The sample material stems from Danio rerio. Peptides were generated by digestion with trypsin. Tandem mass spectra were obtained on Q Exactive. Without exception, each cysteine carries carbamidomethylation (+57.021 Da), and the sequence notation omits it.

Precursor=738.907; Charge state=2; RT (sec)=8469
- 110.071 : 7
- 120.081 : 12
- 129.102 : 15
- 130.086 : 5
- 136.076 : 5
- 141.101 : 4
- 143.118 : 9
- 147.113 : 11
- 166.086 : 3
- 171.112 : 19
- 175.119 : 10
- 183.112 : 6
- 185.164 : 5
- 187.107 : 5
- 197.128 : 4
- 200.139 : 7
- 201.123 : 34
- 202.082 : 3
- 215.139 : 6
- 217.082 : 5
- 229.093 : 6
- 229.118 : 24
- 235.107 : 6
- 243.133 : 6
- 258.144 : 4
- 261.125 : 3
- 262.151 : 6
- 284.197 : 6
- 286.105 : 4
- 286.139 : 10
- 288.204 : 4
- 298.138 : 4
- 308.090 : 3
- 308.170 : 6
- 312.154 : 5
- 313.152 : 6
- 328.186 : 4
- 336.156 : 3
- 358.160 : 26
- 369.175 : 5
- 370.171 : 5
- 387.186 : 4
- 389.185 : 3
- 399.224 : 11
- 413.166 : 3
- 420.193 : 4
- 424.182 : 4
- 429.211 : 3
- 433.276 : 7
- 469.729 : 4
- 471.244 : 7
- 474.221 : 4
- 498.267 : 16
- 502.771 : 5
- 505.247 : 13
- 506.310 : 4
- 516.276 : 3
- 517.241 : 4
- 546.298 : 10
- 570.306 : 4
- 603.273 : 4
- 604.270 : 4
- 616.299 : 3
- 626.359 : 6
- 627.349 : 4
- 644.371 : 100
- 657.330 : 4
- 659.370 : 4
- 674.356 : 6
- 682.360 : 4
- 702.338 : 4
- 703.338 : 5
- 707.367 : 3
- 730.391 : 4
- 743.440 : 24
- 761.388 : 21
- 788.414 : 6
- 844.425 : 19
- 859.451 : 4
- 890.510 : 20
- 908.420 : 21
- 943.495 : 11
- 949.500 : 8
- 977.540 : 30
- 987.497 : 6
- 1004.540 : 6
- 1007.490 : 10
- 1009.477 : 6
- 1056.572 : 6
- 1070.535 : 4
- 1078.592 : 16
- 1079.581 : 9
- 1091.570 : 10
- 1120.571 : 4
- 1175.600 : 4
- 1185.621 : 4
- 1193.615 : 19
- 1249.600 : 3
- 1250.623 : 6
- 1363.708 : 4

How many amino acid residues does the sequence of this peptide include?
Length: 14 residues.

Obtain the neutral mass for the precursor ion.
1475.799 Da, obtained as 2 × (m/z − 1.00728).

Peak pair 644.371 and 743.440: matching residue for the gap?
Between the peaks lies a gap of 99.069, matching valine (V), for which the residue mass is 99.068.

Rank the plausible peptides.
LGLDTSFVPNTGKK
Certainty: probable
Runners-up: VALDTSFVPNTGKK - unlikely
More than one sequence is compatible with the scan.

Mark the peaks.
y6 (644.371), y9 (977.540), y7 (743.440), y8 (890.510), y11 (1193.615), b2 (171.112), y10 (1078.592), int(PNTGK) (498.267), y1-H2O (129.102), F immonium (120.081), b4 (399.224), y1 (147.113), int(GLD) (286.139), a2 (143.118), y4 (433.276), b3 (284.197), y6-H2O (626.359), int(PNT) (313.152), y1-NH3 (130.086), int(PNTG) (370.171), parent-NH3++ (730.391), int(GLDT) (387.186), y6-NH3 (627.349), y13++ (682.360), y11-H2O (1175.600), y13 (1363.708), int(TSF) (336.156)
Probable second peptide in the scan: DIELVM[+15.9949]SQANVSR (2+), giving y1 (175.119), b2 (229.118), y2 (262.151), b3 (358.160), b4 (471.244), y5 (546.298), y6 (674.356), y7 (761.388), y8 (908.420), y9 (1007.490), y10 (1120.571)